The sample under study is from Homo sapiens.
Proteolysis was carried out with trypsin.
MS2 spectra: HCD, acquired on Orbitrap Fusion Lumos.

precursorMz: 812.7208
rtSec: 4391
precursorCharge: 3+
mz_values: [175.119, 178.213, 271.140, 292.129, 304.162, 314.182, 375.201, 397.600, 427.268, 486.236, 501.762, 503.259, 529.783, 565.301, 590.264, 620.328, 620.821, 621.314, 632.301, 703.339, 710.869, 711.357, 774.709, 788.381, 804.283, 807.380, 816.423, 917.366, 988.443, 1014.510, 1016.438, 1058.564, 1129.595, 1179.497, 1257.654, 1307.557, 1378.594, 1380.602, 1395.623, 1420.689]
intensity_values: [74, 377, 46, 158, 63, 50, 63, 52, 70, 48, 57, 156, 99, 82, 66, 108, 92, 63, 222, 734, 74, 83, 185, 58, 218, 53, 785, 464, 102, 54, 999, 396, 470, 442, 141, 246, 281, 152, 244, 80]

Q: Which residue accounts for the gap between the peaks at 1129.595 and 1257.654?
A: The gap equals 128.059 and corresponds to glutamine (Q), which has a residue mass of 128.059.

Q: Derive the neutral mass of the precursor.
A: A neutral mass of 2435.141 Da follows from (m/z − 1.00728) × 3.

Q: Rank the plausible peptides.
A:
1. [Acetyl]-MDDREDLVYQAK[GG]LAEQAER (prob. 99%)

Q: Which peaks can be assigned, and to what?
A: 1016.438 b8 | 816.423 y7 | 703.339 y6 | 1129.595 y9 | 917.366 b7 | 1179.497 b9 | 1058.564 y8 | 1378.594 b11 | 1307.557 b10 | 632.301 y5 | 804.283 b6 | 292.129 internal-YQ | 503.259 y4 | 1257.654 y10 | 620.328 y10-H2O++ | 988.443 a8 | 529.783 y8++ | 620.821 y10-NH3++ | 565.301 y9++ | 175.119 y1 | 710.869 y11++ | 427.268 internal-AK[GG]L | 375.201 y3 | 304.162 y2 | 314.182 internal-AK[GG] | 486.236 y4-NH3

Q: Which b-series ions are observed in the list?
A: b6, b7, b8, b9, b10 and b11.

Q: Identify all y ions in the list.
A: y1, y2, y3, y4, y5, y6, y7, y8, y9, y10 and y11.

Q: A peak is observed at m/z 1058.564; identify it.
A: That's y8 at m/z 1058.564, in other words the last 8 residues (KLAEQAER), charge 1+.